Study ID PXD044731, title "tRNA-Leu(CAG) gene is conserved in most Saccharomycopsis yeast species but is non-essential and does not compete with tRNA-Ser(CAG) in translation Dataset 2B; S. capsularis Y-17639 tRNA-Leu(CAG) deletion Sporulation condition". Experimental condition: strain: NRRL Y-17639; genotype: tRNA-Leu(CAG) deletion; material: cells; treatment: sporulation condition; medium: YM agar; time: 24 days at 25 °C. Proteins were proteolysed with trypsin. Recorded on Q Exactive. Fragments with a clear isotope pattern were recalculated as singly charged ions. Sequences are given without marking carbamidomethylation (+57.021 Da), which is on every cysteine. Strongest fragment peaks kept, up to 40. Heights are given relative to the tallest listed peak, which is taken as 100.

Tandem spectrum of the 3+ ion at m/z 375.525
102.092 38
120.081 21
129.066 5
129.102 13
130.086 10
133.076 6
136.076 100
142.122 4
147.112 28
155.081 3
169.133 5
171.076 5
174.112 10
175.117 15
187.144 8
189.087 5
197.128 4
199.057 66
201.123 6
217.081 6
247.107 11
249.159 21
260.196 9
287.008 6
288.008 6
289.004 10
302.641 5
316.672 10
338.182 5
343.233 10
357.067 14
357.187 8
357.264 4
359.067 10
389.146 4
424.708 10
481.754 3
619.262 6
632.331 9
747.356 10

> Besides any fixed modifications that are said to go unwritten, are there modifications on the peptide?
No modification to report.

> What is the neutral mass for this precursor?
1123.553 Da, calculated as (m/z − 1.00728) × 3.

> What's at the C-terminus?
Lysine (K).

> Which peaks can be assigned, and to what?
147.11 (y1 +K) | 632.33 (y5) | 316.67 (y5^2) | 747.36 (y6 +D) | 424.71 (y7^2 +T) | 129.10 (y1-H2O) | 130.09 (y1-NH3) | 249.16 (a2) | 357.19 (int. AER) | 136.08 (immonium Y)

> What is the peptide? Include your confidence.
YLTDAEREK, 99%